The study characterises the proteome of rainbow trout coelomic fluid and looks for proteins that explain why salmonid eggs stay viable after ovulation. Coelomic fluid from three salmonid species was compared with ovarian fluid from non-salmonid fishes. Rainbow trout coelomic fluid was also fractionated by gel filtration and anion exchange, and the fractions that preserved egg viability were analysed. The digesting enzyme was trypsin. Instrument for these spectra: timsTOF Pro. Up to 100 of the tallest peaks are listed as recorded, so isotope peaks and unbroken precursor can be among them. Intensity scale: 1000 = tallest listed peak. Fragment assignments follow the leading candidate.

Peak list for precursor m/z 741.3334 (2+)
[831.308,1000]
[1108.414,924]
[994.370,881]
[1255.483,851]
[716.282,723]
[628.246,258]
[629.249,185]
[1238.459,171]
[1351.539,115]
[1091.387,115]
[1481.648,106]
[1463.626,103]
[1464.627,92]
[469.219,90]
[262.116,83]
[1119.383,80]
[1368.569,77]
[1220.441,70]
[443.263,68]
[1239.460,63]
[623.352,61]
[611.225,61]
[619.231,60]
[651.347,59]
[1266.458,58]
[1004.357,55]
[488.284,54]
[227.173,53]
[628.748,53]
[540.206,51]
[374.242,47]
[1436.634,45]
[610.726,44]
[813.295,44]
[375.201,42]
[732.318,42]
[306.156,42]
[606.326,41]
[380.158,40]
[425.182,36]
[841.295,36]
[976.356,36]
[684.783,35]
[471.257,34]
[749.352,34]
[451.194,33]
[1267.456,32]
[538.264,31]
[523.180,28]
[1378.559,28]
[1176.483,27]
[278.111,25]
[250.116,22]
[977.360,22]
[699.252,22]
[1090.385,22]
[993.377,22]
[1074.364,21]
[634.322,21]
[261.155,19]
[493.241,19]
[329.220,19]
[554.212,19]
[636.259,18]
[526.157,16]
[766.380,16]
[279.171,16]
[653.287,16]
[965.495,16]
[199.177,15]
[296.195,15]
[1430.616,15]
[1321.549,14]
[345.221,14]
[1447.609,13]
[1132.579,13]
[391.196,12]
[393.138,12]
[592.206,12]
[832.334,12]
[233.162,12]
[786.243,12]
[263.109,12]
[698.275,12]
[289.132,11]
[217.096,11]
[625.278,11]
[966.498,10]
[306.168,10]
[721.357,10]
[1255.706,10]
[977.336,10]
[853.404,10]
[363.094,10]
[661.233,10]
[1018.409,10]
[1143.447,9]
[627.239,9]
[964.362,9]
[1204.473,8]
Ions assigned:
* 306.156 = y2 +MR
* 469.219 = y3 +Y
* 716.282 = y5 +SC[+57.0215]
* 831.308 = y6 +D
* 994.370 = y7 +Y
* 1108.414 = y8 +N
* 1255.483 = y9 +F
* 628.246 = y9++
* 1368.569 = y10 +L
* 684.783 = y10++
* 227.173 = b2 +LL
* 374.242 = b3 +F
* 488.284 = b4 +N
* 651.347 = b5 +Y
* 766.380 = b6 +D
* 853.404 = b7 +S
* 1176.483 = b9 +C[+57.0215]Y
* 289.132 = y2-NH3
* 698.275 = y5-H2O
* 699.252 = y5-NH3
* 813.295 = y6-H2O
* 976.356 = y7-H2O
* 977.336 = y7-NH3
* 1091.387 = y8-NH3
* 1238.459 = y9-NH3
* 619.231 = y9-H2O++
* 1351.539 = y10-NH3
* 471.257 = b4-NH3
* 634.322 = b5-NH3
* 749.352 = b6-NH3
* 199.177 = a2
* 623.352 = a5
* 732.318 = precursor-H2O++
* 1481.648 = precursor
* 250.116 = internal NY-CO
* 262.116 = internal FN
* 278.111 = internal NY
* 363.094 = internal DSC[+57.0215]
* 375.201 = internal LFN
* 393.138 = internal NYD
* 425.182 = internal FNY
* 526.157 = internal YDSC[+57.0215]
* 538.264 = internal LFNY
* 540.206 = internal FNYD
* 628.748 = y9++ iso1
* 977.360 = y7-H2O iso1
* 1239.460 = y9-NH3 iso1
Candidate: LLFNYDSC[+57.0215]YMR (confidence 99%)
Elemental formula: C66H96N16O19S2
Theoretical neutral mass: 1480.6479 Da
Share of listed intensity explained: 81%
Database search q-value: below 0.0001
Measured neutral mass: 1480.652 Da
Order not fixed by the main ion series: M10-R11